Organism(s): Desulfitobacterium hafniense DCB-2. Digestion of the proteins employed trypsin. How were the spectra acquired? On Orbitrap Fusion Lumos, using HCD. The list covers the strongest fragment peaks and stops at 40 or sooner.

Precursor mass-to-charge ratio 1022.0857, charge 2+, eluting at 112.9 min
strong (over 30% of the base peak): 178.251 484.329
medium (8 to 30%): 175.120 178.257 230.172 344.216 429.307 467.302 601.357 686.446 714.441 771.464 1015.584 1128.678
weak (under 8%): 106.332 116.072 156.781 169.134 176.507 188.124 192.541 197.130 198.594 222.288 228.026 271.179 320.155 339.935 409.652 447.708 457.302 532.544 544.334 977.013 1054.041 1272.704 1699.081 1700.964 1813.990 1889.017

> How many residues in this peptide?
17 amino acid residues.

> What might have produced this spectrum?
(tmt)-NLSGLGPFLQSTDPVLR
Probability correct: 99%

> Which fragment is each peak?
internal PV-CO = 169.13, y1 = 175.12, internal PV = 197.13, whole tag = 230.17, y2-NH3 = 271.18, b1 = 344.22, a2 = 429.31, b2 = 457.30, y4-NH3 = 467.30, y4 = 484.33, b3 = 544.33, b4 = 601.36, a5 = 686.45, b5 = 714.44, b6 = 771.46, b8 = 1015.58, b9 = 1128.68, y11 = 1272.70